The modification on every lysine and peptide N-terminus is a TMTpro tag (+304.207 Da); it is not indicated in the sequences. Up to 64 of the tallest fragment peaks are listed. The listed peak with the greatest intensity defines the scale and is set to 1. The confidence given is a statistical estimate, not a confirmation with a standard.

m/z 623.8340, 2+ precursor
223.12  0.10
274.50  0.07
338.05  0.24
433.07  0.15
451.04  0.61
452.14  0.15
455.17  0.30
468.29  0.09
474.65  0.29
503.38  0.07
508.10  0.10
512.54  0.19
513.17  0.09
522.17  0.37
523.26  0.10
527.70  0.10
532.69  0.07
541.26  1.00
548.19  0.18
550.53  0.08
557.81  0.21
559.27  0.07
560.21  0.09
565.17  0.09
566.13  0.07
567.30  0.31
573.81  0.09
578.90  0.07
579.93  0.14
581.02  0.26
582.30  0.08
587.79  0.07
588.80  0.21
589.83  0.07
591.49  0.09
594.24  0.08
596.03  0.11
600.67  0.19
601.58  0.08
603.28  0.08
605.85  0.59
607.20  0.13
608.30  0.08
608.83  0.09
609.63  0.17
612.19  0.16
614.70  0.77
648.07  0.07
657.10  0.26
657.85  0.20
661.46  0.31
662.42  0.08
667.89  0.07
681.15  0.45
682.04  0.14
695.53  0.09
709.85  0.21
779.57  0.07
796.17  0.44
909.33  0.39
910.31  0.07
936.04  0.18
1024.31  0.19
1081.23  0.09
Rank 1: YLSQIDGF - 99%
PTMs: only the fixed ones
Chemical formula: C52[13C]7H88N10[15N]2O17
Calculated monoisotopic mass: 1245.6566 Da
Backbone bonds with an ion: 7 of 7
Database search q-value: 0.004
Specificity: one end was not made by the enzyme
Annotation: 223.12 is y(2), 338.05 is y(3), 433.07 is y(4)-H2O, 451.04 is y(4), 452.14 is y(4) iso1, 468.29 is b(1), 578.90 is y(5), 581.02 is b(2), 614.70 is precursor-H2O++, 648.07 is y(6)-H2O, 796.17 is b(4), 909.33 is b(5), 910.31 is b(5) iso1, 1024.31 is b(6), 1081.23 is b(7)

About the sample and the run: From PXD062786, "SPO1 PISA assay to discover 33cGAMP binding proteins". Taxonomy: Bacillus phage SPO1. The study asks which proteins in Bacillus phage SPO1-infected cell lysate bind the bacterial immune signal 3′3′-cGAMP, as part of discovering the anti-CBASS protein Acb4. Lysates were incubated with buffer, 3′3′-cGAMP or 3′3′-cGG, heated across a temperature gradient, and the soluble proteins were compared by TMT-multiplexed proteome integral solubility alteration (PISA) proteomics. Conditions of this sample: material: phage-infected cell lysate; extract: soluble protein after heat treatment (PISA); multiplexed conditions: buffer control, 3′3′-cGAMP 200 µM, 3′3′-cGG 200 µM; heat gradient 48–58 °C. Digestion was done with trypsin. Spectra were recorded on Orbitrap Eclipse using CID fragmentation. Fragment m/z values are accurate only to about 0.5.